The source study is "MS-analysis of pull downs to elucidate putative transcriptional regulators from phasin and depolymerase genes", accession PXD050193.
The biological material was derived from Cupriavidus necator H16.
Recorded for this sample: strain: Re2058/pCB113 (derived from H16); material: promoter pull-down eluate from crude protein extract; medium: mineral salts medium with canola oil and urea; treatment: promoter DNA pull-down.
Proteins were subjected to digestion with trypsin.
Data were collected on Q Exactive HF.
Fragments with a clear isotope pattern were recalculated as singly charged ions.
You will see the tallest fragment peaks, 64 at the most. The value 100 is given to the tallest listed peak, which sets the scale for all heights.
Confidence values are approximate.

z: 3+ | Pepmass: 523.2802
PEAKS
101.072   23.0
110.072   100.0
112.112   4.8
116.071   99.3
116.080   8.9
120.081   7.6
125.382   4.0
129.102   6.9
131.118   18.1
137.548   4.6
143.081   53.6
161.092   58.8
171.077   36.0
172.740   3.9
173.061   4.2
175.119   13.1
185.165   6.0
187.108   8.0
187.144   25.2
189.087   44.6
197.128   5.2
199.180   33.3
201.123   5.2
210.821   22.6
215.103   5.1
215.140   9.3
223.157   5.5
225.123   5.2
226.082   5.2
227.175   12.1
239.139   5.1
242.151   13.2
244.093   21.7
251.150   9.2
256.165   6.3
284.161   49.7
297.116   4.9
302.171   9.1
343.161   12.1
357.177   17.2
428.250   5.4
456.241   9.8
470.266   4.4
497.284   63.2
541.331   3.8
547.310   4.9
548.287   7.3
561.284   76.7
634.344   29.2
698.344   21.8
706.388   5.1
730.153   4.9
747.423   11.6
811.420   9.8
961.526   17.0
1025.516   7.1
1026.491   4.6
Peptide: STLLQDVLHPAM(ox)AR (confidence 0.99)
PTMs: oxidation on M12 | Elemental formula: C67H114N20O21S | Matched intensity: 56% | Backbone bonds with an ion: 7 of 13 | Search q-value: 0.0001 | Source protein: UvrABC system protein A (uvrA2, Q0K0W6) | Position in protein: 673-686 | Measured neutral mass: 1566.819 Da | Residues whose order the peaks leave open: S1-T2, L4-Q5, D6-V7, P10-A13
Matched peaks: 175.119 is y1, 561.284 is y5, 698.344 is y6, 811.420 is y7, 1025.516 is y9, 189.087 is b2, 302.171 is b3, 497.284 is y5-CH4SO, 634.344 is y6-CH4SO, 747.423 is y7-CH4SO, 961.526 is y9-CH4SO, 171.077 is b2-H2O, 284.161 is b3-H2O, 161.092 is a2, 343.161 is internal QDV, 357.177 is internal LQD, 101.072 is immonium Q, 110.072 is immonium H